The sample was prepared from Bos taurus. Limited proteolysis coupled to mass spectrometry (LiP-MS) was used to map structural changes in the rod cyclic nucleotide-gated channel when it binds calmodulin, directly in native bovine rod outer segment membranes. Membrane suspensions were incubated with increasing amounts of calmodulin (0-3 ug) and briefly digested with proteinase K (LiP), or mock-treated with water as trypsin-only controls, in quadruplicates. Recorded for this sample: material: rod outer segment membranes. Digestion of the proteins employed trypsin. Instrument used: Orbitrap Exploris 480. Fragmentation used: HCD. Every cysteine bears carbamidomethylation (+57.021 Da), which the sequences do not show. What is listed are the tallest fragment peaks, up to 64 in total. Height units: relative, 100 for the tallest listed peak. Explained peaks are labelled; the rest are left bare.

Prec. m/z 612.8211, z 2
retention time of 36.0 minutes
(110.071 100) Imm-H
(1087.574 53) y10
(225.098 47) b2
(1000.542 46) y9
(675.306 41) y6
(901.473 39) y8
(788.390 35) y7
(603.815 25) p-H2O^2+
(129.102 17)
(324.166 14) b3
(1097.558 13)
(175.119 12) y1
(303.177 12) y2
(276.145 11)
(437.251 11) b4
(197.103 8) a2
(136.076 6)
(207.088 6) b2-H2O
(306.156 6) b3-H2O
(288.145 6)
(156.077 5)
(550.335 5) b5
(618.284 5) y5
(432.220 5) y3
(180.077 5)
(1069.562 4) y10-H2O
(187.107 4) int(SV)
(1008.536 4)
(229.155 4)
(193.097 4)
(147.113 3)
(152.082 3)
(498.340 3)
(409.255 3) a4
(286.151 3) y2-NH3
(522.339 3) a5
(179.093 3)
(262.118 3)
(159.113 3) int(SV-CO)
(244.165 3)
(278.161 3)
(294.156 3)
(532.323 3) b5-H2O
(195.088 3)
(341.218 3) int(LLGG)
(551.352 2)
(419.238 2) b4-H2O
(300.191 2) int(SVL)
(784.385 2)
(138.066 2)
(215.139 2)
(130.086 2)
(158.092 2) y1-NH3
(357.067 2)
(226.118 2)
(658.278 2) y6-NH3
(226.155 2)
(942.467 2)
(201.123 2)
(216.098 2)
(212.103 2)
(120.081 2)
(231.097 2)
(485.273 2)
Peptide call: HSVLLGGEEQR, probability 99%
Modified residues: none
Calculated mass: 1223.6258 Da
Mass error: +1.5 ppm
Explained intensity: 79%
Backbone bonds with an ion: 9 of 10
Taxon: Bos taurus
Cleavage: one end was not made by the enzyme
Order taken from the database: G7-E8